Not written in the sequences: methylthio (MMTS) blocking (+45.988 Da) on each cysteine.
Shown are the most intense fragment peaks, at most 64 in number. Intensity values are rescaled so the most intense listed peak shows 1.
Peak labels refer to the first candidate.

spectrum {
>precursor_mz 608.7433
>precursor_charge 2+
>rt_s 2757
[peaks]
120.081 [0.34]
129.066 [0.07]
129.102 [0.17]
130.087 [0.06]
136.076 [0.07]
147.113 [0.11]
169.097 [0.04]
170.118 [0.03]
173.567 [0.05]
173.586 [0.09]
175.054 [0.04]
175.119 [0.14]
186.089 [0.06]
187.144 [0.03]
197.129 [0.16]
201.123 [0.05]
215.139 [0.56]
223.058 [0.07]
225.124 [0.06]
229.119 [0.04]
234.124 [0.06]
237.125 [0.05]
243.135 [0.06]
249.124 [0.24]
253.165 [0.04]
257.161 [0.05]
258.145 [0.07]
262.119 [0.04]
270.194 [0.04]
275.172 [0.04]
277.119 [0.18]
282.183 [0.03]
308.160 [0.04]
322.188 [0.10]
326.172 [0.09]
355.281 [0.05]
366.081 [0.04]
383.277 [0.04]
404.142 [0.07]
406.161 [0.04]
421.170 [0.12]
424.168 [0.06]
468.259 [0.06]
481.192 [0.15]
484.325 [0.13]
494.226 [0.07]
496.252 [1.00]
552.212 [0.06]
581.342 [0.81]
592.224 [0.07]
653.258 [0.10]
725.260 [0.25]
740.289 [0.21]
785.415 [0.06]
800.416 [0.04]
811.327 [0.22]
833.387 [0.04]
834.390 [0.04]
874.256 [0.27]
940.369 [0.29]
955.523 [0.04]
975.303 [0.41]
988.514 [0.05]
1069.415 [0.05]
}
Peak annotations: y1 at 175.119 | y3 at 421.170 | y4 at 552.212 | y5 at 653.258 | y6 at 740.289 | y7 at 811.327 | y8 at 940.369 | y9 at 1069.415 | b2 at 277.119 | b3 at 406.161 | y3-NH3 at 404.142 | a2 at 249.124 | imm. F at 120.081
Candidate: FEEASTMPCR (secure)
Theoretical neutral mass: 1215.4723 Da; Protein: Transducin beta-like protein 2 (Tbl2, Q9R099); Location: 322-331; Taxon: Mus musculus; Observed mass: 1215.472 Da; Residues whose order the peaks leave open: P8-C9
Looks chimeric with: EITCDEGCQK, 2+, precursor 609.22. Ions: y1 at 147.113 | b2 at 243.135 | y2 at 275.172 | y3 at 424.168 | y4 at 481.192 | y6 at 725.260 | y7 at 874.256 | y8 at 975.303

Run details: Sample organism: Mus musculus. Lacrimal glands lysed in 8 M urea buffer, sonicated; 200 µg protein digested with trypsin/Lys-C on S-Trap; nanoLC (C18, 120 min gradient) on Orbitrap Fusion, DDA top-20 HCD, label-free quantitation. The sample: material: lacrimal gland; strain: BALB/c; health: healthy control; time: 38 weeks of age; extract: urea lysate, S-Trap tryptic digest. Proteins were cut into peptides with trypsin. Precursors were fragmented using HCD; instrument: Orbitrap Fusion ETD.